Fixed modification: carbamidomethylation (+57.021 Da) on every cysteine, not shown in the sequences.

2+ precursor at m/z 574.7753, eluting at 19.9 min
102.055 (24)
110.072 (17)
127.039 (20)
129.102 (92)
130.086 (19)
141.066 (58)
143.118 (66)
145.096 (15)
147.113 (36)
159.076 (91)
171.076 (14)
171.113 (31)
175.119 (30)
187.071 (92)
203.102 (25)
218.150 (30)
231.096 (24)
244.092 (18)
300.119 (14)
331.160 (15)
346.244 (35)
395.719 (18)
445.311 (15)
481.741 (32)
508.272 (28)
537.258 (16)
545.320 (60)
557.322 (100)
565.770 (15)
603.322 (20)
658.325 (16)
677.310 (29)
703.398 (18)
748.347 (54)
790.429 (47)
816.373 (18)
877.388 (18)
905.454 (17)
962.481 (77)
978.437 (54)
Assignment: AVTEASEQGEK 0.99
PTMs: none
Chemical formula: C46H77N13O21
Calculated monoisotopic mass: 1147.5357 Da
Intensity explained: 32%
Cleavages seen: 6 of 10
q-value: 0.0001
Protein: EH domain-binding protein 1 (Ehbp1, Q69ZW3)
Residues: 975-985
Protein's organism: Mus musculus
Measured neutral mass: 1147.536 Da
Residues the ladder does not order: A1-V2, S6-Q8, G9-E10
Fragment assignments: y1 at 147.113, y6 at 677.310, y7 at 748.347, y8 at 877.388, y9 at 978.437, b2 at 171.113, b8 at 816.373, y1-18 at 129.102, y1-17 at 130.086, a2 at 143.118, precursor-18^2 at 565.770, immonium E at 102.055

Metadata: The material is from Mus musculus. Conditions of this sample: genotype: wild type; material: lung; extract: integral membrane fraction (carbonate-extracted); time: adult. Peptides were produced with trypsin as the protease.